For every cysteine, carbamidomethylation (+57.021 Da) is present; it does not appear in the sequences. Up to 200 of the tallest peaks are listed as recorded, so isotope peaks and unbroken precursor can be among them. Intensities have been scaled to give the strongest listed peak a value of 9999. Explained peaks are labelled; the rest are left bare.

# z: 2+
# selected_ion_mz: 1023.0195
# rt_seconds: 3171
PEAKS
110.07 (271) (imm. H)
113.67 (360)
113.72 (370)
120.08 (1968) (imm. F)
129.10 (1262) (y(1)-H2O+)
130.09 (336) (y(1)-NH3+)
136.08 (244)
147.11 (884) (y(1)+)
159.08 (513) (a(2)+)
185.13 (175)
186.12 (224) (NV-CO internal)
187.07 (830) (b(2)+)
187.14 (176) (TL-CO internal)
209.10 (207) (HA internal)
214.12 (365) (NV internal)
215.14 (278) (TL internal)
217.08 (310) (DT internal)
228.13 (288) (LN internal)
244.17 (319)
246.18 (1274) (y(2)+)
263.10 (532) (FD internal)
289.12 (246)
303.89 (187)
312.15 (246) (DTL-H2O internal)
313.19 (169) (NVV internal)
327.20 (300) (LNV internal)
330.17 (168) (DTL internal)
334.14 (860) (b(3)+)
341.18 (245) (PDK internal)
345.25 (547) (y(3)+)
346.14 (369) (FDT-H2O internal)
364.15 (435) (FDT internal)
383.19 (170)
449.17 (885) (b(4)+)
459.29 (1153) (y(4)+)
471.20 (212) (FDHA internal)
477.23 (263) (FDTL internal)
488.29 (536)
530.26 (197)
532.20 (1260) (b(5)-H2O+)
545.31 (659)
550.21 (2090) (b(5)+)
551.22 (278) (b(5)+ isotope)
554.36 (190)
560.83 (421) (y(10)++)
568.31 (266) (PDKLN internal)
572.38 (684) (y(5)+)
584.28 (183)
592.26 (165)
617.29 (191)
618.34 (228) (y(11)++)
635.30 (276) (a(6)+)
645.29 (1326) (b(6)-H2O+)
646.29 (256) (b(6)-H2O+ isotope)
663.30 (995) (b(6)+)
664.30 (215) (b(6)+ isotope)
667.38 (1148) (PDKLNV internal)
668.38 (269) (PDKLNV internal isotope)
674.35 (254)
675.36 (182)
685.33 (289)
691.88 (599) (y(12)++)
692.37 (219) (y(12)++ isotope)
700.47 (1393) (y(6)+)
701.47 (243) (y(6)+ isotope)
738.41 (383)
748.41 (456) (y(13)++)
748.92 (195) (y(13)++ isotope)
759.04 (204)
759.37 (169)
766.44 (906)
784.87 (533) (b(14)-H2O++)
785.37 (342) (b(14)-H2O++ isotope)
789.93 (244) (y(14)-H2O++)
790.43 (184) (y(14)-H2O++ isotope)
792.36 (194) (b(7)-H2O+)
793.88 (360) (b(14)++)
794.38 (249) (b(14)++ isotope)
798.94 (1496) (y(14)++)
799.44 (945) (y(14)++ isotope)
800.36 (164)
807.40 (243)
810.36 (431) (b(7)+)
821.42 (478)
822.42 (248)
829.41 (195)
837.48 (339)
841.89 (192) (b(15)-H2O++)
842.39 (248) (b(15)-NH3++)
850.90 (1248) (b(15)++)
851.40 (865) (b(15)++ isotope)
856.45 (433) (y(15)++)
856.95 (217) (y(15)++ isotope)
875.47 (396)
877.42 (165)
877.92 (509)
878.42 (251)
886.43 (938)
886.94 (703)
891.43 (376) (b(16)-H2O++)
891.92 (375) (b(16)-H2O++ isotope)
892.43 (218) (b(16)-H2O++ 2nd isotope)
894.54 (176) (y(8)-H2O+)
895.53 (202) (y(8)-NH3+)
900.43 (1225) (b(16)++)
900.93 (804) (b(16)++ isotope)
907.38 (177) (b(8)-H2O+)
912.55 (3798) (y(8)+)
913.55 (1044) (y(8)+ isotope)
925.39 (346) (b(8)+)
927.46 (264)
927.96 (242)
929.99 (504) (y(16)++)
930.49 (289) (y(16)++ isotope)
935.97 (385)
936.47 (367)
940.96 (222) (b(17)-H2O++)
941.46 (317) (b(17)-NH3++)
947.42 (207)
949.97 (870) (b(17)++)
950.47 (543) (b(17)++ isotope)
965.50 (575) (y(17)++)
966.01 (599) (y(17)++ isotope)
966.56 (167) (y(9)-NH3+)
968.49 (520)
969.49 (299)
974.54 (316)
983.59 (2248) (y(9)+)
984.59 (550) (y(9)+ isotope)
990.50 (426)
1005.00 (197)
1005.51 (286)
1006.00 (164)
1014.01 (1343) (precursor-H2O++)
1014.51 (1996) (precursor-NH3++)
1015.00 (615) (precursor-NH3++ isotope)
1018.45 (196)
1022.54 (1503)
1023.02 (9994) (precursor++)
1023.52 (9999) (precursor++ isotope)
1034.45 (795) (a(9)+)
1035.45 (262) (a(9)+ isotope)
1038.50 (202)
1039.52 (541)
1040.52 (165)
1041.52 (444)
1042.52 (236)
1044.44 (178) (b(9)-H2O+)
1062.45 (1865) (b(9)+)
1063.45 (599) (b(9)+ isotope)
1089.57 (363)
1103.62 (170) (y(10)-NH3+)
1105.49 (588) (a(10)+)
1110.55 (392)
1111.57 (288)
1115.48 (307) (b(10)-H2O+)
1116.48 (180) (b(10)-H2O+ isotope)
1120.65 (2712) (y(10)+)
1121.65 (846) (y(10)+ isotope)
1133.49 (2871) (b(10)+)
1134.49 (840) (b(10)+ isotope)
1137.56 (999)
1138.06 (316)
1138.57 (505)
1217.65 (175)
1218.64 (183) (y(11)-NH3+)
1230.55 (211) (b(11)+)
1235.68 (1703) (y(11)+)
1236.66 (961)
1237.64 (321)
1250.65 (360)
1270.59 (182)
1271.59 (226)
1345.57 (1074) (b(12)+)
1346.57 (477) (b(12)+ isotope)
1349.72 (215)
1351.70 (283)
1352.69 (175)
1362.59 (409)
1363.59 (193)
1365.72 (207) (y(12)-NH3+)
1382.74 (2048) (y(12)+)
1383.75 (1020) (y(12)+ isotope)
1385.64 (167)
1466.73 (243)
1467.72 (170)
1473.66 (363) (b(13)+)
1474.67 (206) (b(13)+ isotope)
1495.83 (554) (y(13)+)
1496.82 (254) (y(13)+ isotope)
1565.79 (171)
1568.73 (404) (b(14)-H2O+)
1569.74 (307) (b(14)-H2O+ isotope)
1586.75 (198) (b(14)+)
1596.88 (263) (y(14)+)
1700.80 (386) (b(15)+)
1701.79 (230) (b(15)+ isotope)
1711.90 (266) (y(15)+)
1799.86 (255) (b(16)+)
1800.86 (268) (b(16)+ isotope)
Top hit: DAFDTLFDHAPDKLNVVK
Reliability: very strong, 99%
Calculated mass: 2044.0266 Da; Mass error: -1.0 ppm; Matched intensity: 80%; Bonds covered: 17 of 17; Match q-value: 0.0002; Protein: Alpha-parvin (PARVA, Q9NVD7); Species: Homo sapiens; Order taken from the database: none

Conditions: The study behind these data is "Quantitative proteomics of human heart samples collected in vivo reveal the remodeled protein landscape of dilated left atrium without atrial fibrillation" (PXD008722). The sample was sourced from Homo sapiens. The sample was digested using trypsin. Measured on Q Exactive (HCD).